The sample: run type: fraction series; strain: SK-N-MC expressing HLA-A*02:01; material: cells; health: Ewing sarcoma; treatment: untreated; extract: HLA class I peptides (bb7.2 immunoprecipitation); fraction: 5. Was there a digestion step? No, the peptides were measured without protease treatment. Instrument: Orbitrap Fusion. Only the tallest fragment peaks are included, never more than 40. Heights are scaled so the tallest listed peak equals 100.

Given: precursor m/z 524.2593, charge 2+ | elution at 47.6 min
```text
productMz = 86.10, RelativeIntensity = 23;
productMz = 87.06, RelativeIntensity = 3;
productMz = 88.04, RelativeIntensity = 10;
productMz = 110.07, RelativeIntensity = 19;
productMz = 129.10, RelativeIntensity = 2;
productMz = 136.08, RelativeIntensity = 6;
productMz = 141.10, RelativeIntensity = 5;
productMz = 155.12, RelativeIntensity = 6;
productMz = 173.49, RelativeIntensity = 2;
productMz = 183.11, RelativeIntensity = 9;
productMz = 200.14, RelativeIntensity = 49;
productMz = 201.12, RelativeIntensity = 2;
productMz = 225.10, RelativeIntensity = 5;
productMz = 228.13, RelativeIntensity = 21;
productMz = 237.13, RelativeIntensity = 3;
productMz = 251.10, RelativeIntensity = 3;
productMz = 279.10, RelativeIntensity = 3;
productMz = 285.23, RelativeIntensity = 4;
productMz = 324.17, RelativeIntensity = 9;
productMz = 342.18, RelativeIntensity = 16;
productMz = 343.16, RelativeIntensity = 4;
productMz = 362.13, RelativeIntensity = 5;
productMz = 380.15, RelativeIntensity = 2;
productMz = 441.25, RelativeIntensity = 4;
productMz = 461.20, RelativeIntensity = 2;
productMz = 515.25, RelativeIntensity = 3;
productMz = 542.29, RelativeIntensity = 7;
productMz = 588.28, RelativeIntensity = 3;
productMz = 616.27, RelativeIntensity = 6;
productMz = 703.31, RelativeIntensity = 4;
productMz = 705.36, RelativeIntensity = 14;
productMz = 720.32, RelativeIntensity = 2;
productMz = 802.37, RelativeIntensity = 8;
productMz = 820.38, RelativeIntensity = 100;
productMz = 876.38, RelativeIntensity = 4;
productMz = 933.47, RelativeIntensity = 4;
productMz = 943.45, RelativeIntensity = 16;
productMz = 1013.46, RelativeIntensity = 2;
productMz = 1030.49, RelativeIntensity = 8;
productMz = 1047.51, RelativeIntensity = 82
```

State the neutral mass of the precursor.
Taking the proton mass 1.00728 off the m/z and then multiplying by 2 gives 1046.504 Da.

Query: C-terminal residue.
Valine, V.

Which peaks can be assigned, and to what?
y3+ +HSV (342.18) | y4+ +V (441.25) | y5+ +T (542.29) | y6+ +Y (705.36) | y7+ +D (820.38) | y8+ +I (933.47) | b2+ +NI (228.13) | b3+ +D (343.16) | y3-H2O+ (324.17) | y7-H2O+ (802.37) | a1+ (87.06) | a2+ (200.14) | parent-H2O++ (515.25) | parent+ (1047.51) | int TV-H2O (183.11) | int TV (201.12) | int HS (225.10) | int VH (237.13) | int DY-CO (251.10) | int DY (279.10) | int DYT-H2O (362.13) | int DYT (380.15) | imm. L/I (86.10) | imm. D (88.04) | imm. H (110.07) | imm. Y (136.08)

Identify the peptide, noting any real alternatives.
  NIDYTVHSV - 0.99

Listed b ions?
b2 and b3.

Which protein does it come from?
Tripeptidyl-peptidase 2 (TPP2, P29144), residues 470 to 478.

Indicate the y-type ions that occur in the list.
y3, y4, y5, y6, y7 and y8.

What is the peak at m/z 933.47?
m/z 933.47 corresponds to y8+, i.e. the last 8 residues (IDYTVHSV), charge 1+.